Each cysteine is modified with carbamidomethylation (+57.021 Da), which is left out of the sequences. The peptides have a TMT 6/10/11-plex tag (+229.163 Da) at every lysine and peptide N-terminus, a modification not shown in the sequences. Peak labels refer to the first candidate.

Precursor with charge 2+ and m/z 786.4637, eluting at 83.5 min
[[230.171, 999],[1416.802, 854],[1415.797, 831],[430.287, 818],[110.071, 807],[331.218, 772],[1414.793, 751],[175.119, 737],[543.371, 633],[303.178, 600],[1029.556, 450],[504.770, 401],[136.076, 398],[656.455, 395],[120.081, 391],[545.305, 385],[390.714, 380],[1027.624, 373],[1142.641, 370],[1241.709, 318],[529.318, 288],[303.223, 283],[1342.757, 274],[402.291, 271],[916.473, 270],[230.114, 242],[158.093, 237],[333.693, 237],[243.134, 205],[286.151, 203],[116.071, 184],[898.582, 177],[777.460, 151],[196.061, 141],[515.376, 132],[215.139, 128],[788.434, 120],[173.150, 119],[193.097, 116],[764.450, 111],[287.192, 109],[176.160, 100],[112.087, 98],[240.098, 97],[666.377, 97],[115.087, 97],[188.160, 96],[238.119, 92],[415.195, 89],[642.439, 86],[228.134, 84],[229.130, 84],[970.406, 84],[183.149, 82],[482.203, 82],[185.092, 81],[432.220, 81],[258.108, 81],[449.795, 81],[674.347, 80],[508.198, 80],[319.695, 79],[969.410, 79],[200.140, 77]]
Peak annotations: 175.119 y_1 +R, 303.178 y_3 +GA, 432.220 y_4 +E, 545.305 y_5 +L, 674.347 y_6 +E, 916.473 y_8 +EI, 1029.556 y_9 +L, 1142.641 y_10 +I, 1241.709 y_11 +V, 331.218 b_1 +T, 430.287 b_2 +V, 543.371 b_3 +I, 656.455 b_4 +L, 898.582 b_6 +EI, 1027.624 b_7 +E, 158.093 y_1-NH3, 229.130 y_2-NH3, 286.151 y_3-NH3, 415.195 y_4-NH3, 303.223 a_1, 402.291 a_2, 515.376 a_3, 777.460 precursor-H2O^2, 215.139 LE-CO internal, 240.098 EGA-H2O internal, 243.134 LE internal, 258.108 EGA internal, 112.087 imm R-NH3, 230.171 tag ion
Putative peptide: TVILEIELEGAR
Probability: 99%
Elemental formula: C67[13C]4H123N16[15N]O22; Monoisotopic mass: 1570.9133 Da; Error: -0.3 ppm; Intensity explained: 54%; Bonds covered: 9 of 11; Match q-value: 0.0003; Order taken from the database: E5-I6, G10-A11

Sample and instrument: Sample organism: Synechococcus elongatus PCC 7942 = FACHB-805. Sample details: strain: PCC 7942; time: dawn; extract: insoluble pellet fraction. The digesting enzyme was trypsin. Fragmentation was carried out by HCD, with Orbitrap Fusion Lumos as the instrument.